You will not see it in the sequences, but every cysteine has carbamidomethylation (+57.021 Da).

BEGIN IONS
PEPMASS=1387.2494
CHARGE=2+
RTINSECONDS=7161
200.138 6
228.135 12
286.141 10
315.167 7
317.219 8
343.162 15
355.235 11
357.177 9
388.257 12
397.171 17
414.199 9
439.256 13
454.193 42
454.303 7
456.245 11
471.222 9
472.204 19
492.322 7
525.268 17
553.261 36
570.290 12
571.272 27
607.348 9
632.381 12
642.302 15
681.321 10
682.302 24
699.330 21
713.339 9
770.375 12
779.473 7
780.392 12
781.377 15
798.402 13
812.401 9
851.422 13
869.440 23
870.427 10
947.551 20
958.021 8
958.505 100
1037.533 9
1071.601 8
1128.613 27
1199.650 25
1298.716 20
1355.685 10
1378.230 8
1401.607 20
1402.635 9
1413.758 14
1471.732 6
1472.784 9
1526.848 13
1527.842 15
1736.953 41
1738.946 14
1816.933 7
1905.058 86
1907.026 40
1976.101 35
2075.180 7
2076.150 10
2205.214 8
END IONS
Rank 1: QVDAGVEVAPAPILDVAGLPNDLMAAVK
Conf.: 99%
Modifications: none | Theoretical neutral mass: 2772.4732 Da | Intensity explained: 69% | Bond coverage: 18 of 27 | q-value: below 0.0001 | Protein: Acetyltransferase, GNAT family (MXAN_6704, Q1CXQ2) | Protein positions: 5-32 | Species: Myxococcus xanthus | Neutral mass: 2772.484 Da
Interpreted peaks:
| m/z | ion |
|---|---|
| 200.138 | a2 |
| 228.135 | b2 |
| 286.141 | int. VDA |
| 315.167 | a3 |
| 317.219 | y3 |
| 343.162 | b3 |
| 357.177 | int. AGVE |
| 388.257 | y4 |
| 397.171 | b4-NH3 |
| 414.199 | b4 |
| 439.256 | int. PILD |
| 454.193 | b5-NH3 |
| 471.222 | b5 |
| 492.322 | int. PAPIL |
| 553.261 | b6-NH3 |
| 570.290 | b6 |
| 607.348 | int. PAPILD |
| 632.381 | y6 |
| 681.321 | b7-H2O |
| 682.302 | b7-NH3 |
| 699.330 | b7 |
| 780.392 | b8-H2O |
| 781.377 | b8-NH3 |
| 798.402 | b8 |
| 851.422 | b9-H2O |
| 869.440 | b9 |
| 958.505 | y9 |
| 1037.533 | b11 |
| 1071.601 | y10 |
| 1128.613 | y11 |
| 1199.650 | y12 |
| 1298.716 | y13 |
| 1378.230 | p-H2O²⁺ |
| 1413.758 | y14 |
| 1736.953 | y17 |
| 1905.058 | y19 |
| 1976.101 | y20 |
| 2075.180 | y21 |

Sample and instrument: Derived from Myxococcus xanthus DK 1622. Conditions of this sample: strain: DK1622 derivative. The digesting enzyme was trypsin. Acquisition was done on Q Exactive.